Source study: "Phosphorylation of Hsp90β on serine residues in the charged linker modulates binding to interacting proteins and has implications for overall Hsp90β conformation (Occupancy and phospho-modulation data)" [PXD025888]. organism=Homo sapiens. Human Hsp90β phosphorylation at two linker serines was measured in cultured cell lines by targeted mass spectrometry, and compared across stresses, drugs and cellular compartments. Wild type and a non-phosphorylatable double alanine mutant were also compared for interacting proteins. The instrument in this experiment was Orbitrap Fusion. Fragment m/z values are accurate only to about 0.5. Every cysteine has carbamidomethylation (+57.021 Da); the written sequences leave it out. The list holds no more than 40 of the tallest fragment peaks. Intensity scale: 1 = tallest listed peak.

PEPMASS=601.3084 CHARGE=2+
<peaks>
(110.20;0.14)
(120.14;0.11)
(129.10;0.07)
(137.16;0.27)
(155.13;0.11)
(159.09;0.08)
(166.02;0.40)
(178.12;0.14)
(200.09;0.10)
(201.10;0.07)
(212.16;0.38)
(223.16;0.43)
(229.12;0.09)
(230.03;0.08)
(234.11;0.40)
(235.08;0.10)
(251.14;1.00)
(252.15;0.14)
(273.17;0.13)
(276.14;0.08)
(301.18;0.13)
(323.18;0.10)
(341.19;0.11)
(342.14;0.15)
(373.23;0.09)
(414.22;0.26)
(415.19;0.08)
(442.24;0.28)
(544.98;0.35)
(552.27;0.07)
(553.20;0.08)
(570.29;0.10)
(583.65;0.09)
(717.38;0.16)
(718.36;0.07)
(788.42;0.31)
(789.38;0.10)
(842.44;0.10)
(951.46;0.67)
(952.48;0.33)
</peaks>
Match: LHYAFQTEGK[Label:13C(6)15N(2)]
Est. probability: 99%
Could also be: -
Theoretical neutral mass: 1200.6019 Da
Interpreted peaks: 110.20 is imm H, 120.14 is imm F, 137.16 is y1-H2O, 155.13 is y1, 212.16 is y2, 223.16 is a2, 251.14 is b2, 323.18 is y3-H2O, 341.19 is y3, 414.22 is b3, 415.19 is b3 iso1, 442.24 is y4, 544.98 is y9++, 552.27 is y5-H2O, 553.20 is y5-NH3, 570.29 is y5, 717.38 is y6, 718.36 is y6 iso1, 788.42 is y7, 789.38 is y7 iso1, 951.46 is y8, 952.48 is y8 iso1